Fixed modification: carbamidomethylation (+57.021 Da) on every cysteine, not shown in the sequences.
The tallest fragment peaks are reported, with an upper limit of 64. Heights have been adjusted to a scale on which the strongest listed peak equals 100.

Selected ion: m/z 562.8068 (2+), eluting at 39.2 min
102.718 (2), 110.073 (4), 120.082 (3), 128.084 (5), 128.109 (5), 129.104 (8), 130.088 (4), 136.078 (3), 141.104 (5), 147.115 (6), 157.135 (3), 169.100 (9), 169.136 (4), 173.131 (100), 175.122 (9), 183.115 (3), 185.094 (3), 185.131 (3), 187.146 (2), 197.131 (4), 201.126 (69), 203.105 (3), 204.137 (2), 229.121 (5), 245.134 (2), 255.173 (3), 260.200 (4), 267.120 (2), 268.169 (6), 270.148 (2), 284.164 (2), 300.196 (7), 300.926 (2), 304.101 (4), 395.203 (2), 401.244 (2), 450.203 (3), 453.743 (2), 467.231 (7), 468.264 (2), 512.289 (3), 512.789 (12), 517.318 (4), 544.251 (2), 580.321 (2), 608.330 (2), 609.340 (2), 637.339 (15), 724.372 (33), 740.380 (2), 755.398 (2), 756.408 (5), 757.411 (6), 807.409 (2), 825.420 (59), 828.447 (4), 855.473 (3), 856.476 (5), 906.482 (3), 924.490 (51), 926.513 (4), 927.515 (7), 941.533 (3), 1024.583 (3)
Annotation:
175.122 y1 +R
467.231 y3 +YE
580.321 y4 +I
637.339 y5 +G
724.372 y6 +S
825.420 y7 +T
924.490 y8 +V
201.126 b2 +SI
300.196 b3 +V
401.244 b4 +T
450.203 y3-NH3
807.409 y7-H2O
906.482 y8-H2O
453.743 y8-H2O^2
183.115 b2-H2O
173.131 a2
136.078 imm Y
Peptide call: SIVTSGIYER
Certainty: very high, 99%
Chemical formula: C49H81N13O17
Calculated monoisotopic mass: 1123.5873 Da
Precursor mass error: +10.4 ppm
Explained intensity: 68%
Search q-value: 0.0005
Observed mass: 1123.599 Da
Order taken from the database: S1-I2, Y8-E9

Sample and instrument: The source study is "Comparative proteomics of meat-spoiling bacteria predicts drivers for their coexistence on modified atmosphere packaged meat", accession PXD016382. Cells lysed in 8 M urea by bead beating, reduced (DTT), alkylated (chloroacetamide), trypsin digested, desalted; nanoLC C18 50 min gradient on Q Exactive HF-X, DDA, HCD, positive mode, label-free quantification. Conditions of this sample: material: bacterial cells; medium: meat simulation medium; time: exponential growth phase. The sample was digested using trypsin. Spectra were recorded on Q Exactive HF-X using HCD fragmentation.